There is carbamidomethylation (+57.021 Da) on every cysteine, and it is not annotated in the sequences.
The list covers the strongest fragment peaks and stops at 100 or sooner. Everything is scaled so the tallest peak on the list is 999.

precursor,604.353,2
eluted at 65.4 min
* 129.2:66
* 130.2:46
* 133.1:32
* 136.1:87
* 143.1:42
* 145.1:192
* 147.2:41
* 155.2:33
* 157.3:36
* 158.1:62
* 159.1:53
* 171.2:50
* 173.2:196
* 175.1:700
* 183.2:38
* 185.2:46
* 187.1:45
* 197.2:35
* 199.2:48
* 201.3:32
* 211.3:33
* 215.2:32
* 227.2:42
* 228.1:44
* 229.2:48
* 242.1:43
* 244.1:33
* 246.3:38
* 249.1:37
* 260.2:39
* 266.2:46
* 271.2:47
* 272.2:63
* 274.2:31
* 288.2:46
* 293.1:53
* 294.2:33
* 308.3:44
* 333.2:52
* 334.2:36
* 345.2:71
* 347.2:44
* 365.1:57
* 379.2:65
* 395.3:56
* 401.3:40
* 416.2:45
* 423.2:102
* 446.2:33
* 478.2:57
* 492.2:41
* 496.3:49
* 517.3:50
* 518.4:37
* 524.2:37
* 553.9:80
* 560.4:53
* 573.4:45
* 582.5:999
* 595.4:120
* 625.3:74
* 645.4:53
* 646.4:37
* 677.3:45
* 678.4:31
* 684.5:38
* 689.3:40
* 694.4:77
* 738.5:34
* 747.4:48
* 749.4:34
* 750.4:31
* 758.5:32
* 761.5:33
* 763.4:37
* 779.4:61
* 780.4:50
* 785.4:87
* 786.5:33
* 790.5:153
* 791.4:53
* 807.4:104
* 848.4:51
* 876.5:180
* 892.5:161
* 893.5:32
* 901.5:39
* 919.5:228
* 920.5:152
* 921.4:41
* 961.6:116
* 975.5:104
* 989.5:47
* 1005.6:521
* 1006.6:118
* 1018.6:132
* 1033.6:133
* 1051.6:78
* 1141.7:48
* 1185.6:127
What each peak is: 175.1 = y1; 1005.6 = a10; 919.5 = y8-17; 173.2 = b2; 145.1 = a2; 892.5 = a9; 790.5 = b8-17; 1033.6 = b10; 1018.6 = y9-17; 807.4 = b8; 423.2 = b4; 785.4 = y7; 694.4 = b7; 272.2 = b3; 158.1 = y1-17; 779.4 = a8; 395.3 = a4; 791.4 = b8-17 13C; 271.2 = y2-17; 288.2 = y2; 401.3 = y3; 684.5 = y6; 524.2 = b5; 786.5 = y7 13C; 244.1 = a3
Best candidate: TAVETAVLLLR with a sodium ion in place of a proton (+21.982 Da) (unlocalised)
How sure: 0.90
Precursor neutral mass: 1206.691 Da

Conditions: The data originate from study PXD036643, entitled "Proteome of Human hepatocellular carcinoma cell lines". The sample material stems from Homo sapiens. Cells lysed in T-PER with sonication, FASP trypsin digestion, high-pH reversed-phase tip fractionation into six fractions; nanoLC C18 80-min gradient on Orbitrap Fusion Lumos, DDA with HCD and ion-trap MS2. Proteins were cut into peptides with trypsin. How were the ions fragmented? By HCD. Fragment m/z values are accurate only to about 0.5.